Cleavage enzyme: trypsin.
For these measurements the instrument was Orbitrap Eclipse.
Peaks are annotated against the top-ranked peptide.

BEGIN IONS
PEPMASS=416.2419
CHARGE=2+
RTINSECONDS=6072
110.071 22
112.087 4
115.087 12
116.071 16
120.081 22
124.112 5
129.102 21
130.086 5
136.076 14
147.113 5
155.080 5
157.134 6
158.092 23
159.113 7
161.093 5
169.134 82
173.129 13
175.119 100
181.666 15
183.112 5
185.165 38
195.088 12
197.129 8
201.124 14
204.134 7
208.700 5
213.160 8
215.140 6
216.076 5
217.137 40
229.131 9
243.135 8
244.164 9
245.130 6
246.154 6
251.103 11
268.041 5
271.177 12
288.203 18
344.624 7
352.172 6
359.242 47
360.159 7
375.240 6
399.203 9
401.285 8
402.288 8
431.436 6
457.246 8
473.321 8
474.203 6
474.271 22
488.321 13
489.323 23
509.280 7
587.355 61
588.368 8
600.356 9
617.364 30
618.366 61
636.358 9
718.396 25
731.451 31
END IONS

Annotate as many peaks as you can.
m/z 175.119: y1
m/z 587.355: y5
m/z 359.242: y3
m/z 217.137: a2
m/z 718.396: y6
m/z 158.092: y1-NH3
m/z 474.271: y4
m/z 229.131: y2-NH3
m/z 457.246: y4-NH3
m/z 360.159: MLD internal
m/z 245.130: b2
m/z 246.154: y2
m/z 112.087: immonium R-NH3

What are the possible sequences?
- LMLDIAR - 0.95

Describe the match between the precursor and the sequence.
Calculation gives m/z 416.2415, hence an error of +1.0 ppm.

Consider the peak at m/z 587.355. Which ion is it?
Peak at m/z 587.355, assigned y5: the last 5 residues (LDIAR), charge 1+.

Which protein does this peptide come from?
Conserved protein similar to jag protein (Rv3920c, O53598), residues 113 to 119.

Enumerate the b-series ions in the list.
b2.